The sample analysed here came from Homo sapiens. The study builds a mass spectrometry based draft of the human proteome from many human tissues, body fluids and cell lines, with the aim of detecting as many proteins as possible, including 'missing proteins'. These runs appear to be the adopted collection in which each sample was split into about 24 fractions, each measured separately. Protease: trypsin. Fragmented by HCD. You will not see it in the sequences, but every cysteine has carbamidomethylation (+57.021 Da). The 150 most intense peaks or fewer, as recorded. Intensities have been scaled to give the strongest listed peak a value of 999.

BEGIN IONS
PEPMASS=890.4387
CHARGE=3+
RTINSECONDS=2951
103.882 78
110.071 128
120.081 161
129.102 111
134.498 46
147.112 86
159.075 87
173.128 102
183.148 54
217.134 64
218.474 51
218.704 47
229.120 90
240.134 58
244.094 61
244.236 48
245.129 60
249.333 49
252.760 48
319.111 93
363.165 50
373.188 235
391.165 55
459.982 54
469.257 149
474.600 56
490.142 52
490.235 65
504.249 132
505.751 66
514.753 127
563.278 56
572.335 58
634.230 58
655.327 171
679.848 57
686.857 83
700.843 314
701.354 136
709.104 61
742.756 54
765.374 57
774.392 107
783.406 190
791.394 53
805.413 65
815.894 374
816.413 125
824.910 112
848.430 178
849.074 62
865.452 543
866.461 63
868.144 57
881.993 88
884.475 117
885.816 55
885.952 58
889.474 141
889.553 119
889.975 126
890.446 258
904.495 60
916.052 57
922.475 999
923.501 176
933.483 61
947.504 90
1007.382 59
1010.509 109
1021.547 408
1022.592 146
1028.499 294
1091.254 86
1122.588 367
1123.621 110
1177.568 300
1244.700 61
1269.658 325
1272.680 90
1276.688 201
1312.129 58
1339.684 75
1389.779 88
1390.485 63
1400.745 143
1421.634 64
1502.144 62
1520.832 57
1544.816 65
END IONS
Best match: (+42.01)-YRGQHVTGSPFQFTVGPLGEGGAHK
Match confidence: very likely
Mods: acetylation on the N-terminus
Elemental formula: C120H177N35O35
Explained intensity: 55%
Bonds covered: 11 of 24
Order not shown by the fragments: Y1-V6, T7-S9, F11-Q12, P17-L18, G19-E20, G21-H24
Assignments:
922.48 → y10
865.45 → y9
1021.55 → y11
815.89 → b14-H2O²⁺
1122.59 → y12
1269.66 → y13
700.84 → b12²⁺
1028.50 → b9
890.45 → precursor³⁺
373.19 → PFQ internal
783.41 → b6
848.43 → y9-NH3
655.33 → y7
120.08 → imm F
469.26 → y5
110.07 → imm H
514.75 → b9²⁺
824.91 → b14²⁺
129.10 → y1-H2O
774.39 → b13²⁺
147.11 → y1
505.75 → b9-H2O²⁺
1544.82 → y15
217.13 → PF-CO internal
866.46 → y9 iso1
244.09 → GEG internal
245.13 → PF internal
765.37 → b6-H2O
563.28 → b10²⁺